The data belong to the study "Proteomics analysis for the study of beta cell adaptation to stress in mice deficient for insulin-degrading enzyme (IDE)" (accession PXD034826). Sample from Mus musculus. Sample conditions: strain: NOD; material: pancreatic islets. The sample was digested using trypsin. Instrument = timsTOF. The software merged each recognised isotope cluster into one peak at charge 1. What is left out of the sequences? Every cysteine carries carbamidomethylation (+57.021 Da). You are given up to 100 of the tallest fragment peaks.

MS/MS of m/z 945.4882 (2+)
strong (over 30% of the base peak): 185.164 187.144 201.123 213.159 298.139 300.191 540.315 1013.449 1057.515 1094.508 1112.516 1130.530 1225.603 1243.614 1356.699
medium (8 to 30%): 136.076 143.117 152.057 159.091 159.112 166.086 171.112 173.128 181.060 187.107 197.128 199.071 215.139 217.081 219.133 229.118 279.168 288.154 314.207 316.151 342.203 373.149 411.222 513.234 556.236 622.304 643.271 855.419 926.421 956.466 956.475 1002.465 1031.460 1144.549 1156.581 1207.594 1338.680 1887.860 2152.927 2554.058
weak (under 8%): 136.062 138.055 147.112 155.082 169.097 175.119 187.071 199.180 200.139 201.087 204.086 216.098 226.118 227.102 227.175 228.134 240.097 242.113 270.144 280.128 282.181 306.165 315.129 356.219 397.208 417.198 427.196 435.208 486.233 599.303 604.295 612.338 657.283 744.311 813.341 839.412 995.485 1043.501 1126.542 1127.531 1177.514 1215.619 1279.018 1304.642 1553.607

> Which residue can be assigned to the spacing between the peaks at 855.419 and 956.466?
Delta = 101.047; match: threonine (T) (residue mass 101.048).

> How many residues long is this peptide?
Its length is 19 residues.

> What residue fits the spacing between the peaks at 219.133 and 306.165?
The peaks are 87.032 apart, matching serine (S) with residue mass 87.032.

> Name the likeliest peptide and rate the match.
LVSPGSANETSSILVESVT - 99%

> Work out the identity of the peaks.
185.164 → a2+
201.123 → y2-H2O+
213.159 → b2+
216.098 → internal-GSA
219.133 → y2+
242.113 → internal-SPG
282.181 → b3-H2O+
288.154 → y3-H2O+
298.139 → internal-VES-H2O
300.191 → b3+
306.165 → y3+
314.207 → internal-SIL
315.129 → internal-ANE
316.151 → internal-VES
342.203 → internal-LVE
417.198 → y4-H2O+
427.196 → internal-PGSAN
435.208 → y4+
556.236 → internal-PGSANE
612.338 → b7+
855.419 → b9+
956.466 → b10+
1043.501 → b11+
1112.516 → b12-H2O+
1130.530 → b12+
1215.619 → a13+
1225.603 → b13-H2O+
1243.614 → b13+
1338.680 → b14-H2O+
1356.699 → b14+

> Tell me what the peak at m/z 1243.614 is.
m/z 1243.614 corresponds to b13+, i.e. the first 13 residues (LVSPGSANETSSI), charge 1+.

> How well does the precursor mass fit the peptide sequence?
Error -0.6 ppm vs. calculated m/z 945.4888.